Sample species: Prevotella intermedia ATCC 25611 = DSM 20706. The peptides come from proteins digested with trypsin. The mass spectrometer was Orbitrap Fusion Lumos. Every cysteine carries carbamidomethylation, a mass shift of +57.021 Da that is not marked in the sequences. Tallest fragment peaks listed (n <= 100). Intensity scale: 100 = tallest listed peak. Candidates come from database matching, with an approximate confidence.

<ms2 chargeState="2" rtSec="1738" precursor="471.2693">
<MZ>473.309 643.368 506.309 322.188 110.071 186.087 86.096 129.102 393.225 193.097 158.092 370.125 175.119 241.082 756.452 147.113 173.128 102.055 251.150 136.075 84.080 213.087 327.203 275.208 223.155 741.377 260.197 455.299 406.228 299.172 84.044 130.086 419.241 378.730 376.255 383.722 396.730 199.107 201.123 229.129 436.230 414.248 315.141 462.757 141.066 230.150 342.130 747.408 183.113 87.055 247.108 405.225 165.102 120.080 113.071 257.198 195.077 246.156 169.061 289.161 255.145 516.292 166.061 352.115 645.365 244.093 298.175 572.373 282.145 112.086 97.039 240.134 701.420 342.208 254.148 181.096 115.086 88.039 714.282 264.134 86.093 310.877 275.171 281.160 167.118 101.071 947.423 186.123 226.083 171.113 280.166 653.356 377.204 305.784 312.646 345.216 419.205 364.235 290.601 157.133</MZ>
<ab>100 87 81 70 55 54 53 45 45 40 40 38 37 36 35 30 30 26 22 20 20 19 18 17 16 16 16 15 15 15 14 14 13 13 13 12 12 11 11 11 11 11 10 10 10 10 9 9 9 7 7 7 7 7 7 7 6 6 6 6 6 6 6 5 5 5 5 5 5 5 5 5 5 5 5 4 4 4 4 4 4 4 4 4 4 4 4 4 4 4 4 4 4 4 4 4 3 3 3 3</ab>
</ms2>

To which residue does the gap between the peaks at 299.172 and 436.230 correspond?
With a residue mass of 137.059, histidine (H) matches the gap of 137.058.

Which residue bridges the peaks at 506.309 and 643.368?
Gap of 137.059 observed, consistent with residue mass 137.059 for histidine (H).

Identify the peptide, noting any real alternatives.
NALHIFAR
Posterior probability: 0.99

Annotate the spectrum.
175.119 -> y1 | 246.156 -> y2 | 393.225 -> y3 | 506.309 -> y4 | 643.368 -> y5 | 322.188 -> y5++ | 756.452 -> y6 | 378.730 -> y6++ | 414.248 -> y7++ | 186.087 -> b2 | 299.172 -> b3 | 436.230 -> b4 | 229.129 -> y2-NH3 | 169.061 -> b2-NH3 | 281.160 -> b3-H2O | 282.145 -> b3-NH3 | 419.205 -> b4-NH3 | 87.055 -> a1 | 158.092 -> a2 | 462.757 -> prec-NH3++ | 223.155 -> internal LH-CO | 251.150 -> internal LH | 364.235 -> internal LHI | 86.096 -> immonium L/I | 110.071 -> immonium H | 112.086 -> immonium R-NH3 | 120.080 -> immonium F

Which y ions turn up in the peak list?
y1, y2, y3, y4, y5, y6 and y7.